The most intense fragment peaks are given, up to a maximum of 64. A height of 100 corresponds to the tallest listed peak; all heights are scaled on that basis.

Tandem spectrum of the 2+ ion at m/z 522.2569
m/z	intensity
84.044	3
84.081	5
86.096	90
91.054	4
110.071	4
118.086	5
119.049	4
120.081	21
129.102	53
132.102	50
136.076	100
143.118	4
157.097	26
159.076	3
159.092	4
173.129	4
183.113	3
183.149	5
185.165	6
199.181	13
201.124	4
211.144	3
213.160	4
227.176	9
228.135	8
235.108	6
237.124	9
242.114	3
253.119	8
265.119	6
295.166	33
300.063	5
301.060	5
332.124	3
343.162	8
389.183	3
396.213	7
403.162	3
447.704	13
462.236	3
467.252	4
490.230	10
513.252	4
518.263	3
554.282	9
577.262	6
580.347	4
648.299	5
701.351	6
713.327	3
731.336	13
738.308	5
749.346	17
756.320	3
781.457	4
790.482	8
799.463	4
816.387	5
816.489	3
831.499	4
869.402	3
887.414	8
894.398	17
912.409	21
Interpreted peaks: 132.10 (y1) | 295.17 (y2) | 396.21 (y3) | 467.25 (y4) | 554.28 (y5) | 701.35 (y6) | 887.41 (y8) | 157.10 (b2) | 228.14 (b3) | 343.16 (b4) | 490.23 (b5) | 577.26 (b6) | 648.30 (b7) | 749.35 (b8) | 912.41 (b9) | 869.40 (y8-H2O) | 731.34 (b8-H2O) | 894.40 (b9-H2O) | 129.10 (a2) | 462.24 (a5) | 513.25 (precursor-H2O(2+)) | 159.08 (int(SA)) | 235.11 (int(FS)) | 237.12 (int(TY-CO)) | 265.12 (int(TY)) | 86.10 (immonium L/I) | 120.08 (immonium F) | 136.08 (immonium Y)
Peptide: GVADFSATYL (near certain, 99%)
Modifications: none; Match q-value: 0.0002; Source protein: Integrator complex subunit 4 (INTS4, Q96HW7); Location: 655-664; Species: Homo sapiens; Neutral mass: 1042.499 Da; Order not fixed by the main ion series: G1-V2

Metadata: Source organism: Homo sapiens. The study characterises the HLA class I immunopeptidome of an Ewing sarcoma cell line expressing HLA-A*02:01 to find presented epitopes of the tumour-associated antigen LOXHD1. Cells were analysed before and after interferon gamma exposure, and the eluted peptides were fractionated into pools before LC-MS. Sample details: run type: fraction series; strain: SK-N-MC expressing HLA-A*02:01; material: cells; health: Ewing sarcoma; treatment: interferon gamma; dose: 100 IU/mL; time: 24 h; extract: HLA class I peptides (bb7.2 immunoprecipitation); fraction: 4. Digestion: none; peptides measured without protease treatment. Run on Orbitrap Fusion, fragmented with HCD.